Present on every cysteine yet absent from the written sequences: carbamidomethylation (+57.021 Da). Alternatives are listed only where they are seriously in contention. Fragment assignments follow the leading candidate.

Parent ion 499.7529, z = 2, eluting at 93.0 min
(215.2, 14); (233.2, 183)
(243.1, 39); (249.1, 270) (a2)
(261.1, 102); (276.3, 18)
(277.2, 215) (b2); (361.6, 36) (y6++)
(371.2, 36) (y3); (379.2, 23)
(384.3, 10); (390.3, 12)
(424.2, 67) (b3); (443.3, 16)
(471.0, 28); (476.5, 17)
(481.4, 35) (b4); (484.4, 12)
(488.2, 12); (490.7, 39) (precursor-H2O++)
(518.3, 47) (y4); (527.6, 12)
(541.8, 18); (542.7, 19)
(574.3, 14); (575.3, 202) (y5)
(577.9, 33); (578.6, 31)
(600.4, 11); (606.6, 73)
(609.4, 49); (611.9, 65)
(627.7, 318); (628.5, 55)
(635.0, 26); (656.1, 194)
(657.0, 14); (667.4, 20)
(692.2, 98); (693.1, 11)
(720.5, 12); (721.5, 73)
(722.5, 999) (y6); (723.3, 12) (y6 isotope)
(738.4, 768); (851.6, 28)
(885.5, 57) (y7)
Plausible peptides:
  IYFGFADR[Label:13C(6)15N(4)] [99%]
Elemental formula: C42[13C]6H65N7[15N]4O12
Calculated mass: 997.4897 Da
Mass error: +1.6 ppm
Intensity explained: 45%
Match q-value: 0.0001
Source protein: Signal transduction protein TRAP (traP, Q7A2Q4)
Neutral mass: 997.491 Da
Order taken from the database: A6-R8

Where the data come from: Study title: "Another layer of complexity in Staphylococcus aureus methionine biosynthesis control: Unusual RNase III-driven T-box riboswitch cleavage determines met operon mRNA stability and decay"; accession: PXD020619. The biological source of the sample is Staphylococcus aureus subsp. aureus str. Newman. Protein digestion was performed with trypsin. The technique used to fragment the peptides was CID. Low-resolution MS/MS; allow 0.5 m/z on fragment masses.